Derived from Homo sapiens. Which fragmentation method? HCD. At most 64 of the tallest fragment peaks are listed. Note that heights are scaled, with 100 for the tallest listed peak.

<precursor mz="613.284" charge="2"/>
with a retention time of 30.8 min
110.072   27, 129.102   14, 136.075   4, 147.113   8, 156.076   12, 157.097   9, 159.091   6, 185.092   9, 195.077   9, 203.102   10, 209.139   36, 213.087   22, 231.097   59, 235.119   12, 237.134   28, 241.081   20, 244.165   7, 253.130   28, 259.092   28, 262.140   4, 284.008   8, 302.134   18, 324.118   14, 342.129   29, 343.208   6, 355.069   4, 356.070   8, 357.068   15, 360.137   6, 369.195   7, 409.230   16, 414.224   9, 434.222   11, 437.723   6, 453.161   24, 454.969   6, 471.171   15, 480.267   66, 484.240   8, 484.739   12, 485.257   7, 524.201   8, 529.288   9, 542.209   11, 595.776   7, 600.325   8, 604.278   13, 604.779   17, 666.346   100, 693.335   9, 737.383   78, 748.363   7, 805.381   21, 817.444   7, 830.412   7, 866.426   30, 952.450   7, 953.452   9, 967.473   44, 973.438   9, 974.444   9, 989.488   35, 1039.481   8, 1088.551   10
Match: EETEAWARPH
Estimated confidence: 99%
Monoisotopic mass: 1224.5523 Da; Share of listed intensity explained: 61%; Backbone bonds with an ion: 8 of 9; Protein match: Polyamine deacetylase HDAC10 (HDAC10, Q969S8); Residues: 439-448; Protein's organism: Homo sapiens; Residues whose order the peaks leave open: none
Assigned peaks:
y1	156.076
y2	253.130
y3	409.230
y4	480.267
y5	666.346
y6	737.383
y6 2+	369.195
y7	866.426
y8	967.473
y8 2+	484.240
b2	259.092
b3	360.137
b8	973.438
y2-H2O	235.119
b2-H2O	241.081
b3-H2O	342.129
b4-H2O	471.171
b5-H2O	542.209
a2	231.097
parent-H2O 2+	604.278
int. TEA	302.134
int. WAR	414.224
immonium H	110.072
immonium W	159.091
parent-H2O 2+ M+1	604.779
b8 M+1	974.444